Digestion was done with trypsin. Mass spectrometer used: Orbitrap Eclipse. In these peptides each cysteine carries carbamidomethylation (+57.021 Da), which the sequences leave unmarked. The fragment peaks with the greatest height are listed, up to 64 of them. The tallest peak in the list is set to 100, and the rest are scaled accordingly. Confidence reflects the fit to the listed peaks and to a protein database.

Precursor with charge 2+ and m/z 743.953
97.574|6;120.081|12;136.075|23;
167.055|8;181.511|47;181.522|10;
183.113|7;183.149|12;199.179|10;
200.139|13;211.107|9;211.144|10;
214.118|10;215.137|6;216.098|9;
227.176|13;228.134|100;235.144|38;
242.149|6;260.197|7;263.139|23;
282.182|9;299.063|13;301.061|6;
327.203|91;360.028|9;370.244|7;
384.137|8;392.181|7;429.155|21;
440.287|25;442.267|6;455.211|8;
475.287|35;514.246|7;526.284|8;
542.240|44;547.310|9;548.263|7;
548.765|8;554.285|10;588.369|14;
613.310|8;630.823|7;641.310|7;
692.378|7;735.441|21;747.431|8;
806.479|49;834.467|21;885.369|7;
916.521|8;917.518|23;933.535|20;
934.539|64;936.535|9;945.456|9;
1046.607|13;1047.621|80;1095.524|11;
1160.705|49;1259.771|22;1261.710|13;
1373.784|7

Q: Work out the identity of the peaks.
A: 260.197 = y2 +LK; 475.287 = y4 +SQ; 588.369 = y5 +I; 735.441 = y6 +F; 806.479 = y7 +A; 934.539 = y8 +Q; 1047.621 = y9 +L; 1160.705 = y10 +L; 1259.771 = y11 +V; 228.134 = b2 +IN; 327.203 = b3 +V; 440.287 = b4 +L; 370.244 = y3-H2O; 916.521 = y8-H2O; 917.518 = y8-NH3; 211.107 = b2-NH3; 200.139 = a2; 199.179 = int LL-CO; 214.118 = int NV; 216.098 = int SQ; 227.176 = int LL; 242.149 = int LQ; 442.267 = int ISQL; 120.081 = imm F

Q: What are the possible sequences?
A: INVLLQAFISQLK [almost certain, 99%]

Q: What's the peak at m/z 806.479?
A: The ion at m/z 806.479 is y7, corresponding to the last 7 residues (AFISQLK), charge 1+.

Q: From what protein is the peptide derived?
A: U5 small nuclear ribonucleoprotein 200 kDa helicase (SNRNP200, O75643), residues 1059 to 1071.